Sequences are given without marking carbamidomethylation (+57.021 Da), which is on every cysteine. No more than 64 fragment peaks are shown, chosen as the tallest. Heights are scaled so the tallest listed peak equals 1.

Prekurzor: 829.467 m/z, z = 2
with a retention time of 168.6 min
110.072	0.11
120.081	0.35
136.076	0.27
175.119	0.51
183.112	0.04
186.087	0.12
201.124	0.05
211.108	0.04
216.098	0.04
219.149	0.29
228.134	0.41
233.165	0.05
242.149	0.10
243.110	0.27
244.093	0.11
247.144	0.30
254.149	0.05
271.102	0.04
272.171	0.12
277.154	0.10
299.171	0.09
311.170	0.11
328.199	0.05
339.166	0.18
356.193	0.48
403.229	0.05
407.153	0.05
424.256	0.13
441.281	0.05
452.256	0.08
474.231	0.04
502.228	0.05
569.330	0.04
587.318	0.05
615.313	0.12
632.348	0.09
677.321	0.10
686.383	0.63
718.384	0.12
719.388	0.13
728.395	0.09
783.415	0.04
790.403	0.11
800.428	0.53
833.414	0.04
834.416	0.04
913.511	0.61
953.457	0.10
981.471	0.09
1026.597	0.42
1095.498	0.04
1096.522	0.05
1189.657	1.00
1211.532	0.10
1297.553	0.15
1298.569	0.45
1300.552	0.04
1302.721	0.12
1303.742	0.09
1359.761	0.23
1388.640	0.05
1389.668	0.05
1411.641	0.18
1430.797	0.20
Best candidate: INAGIYLLNPSVLDR (prob. 0.99)
Mods: none
Elemental formula: C75H124N20O22
Calculated monoisotopic mass: 1656.9199 Da
Matched intensity: 60%
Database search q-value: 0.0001
Precursor neutral mass: 1656.919 Da
Interpreted peaks:
136.076,immonium Y
175.119,y1
186.087,int(NA)
211.108,b2-NH3
228.134,b2
242.149,int(AGI)
243.110,int(NAG)
277.154,int(IY)
299.171,b3
328.199,a4
339.166,b4-NH3
356.193,b4
403.229,y3
615.313,b6-NH3
686.383,y6
728.395,b7-NH3
800.428,y7
913.511,y8
1026.597,y9
1189.657,y10
1359.761,y12
1430.797,y13

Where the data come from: Proteins were digested with trypsin. Measurements were performed with Q Exactive as the instrument.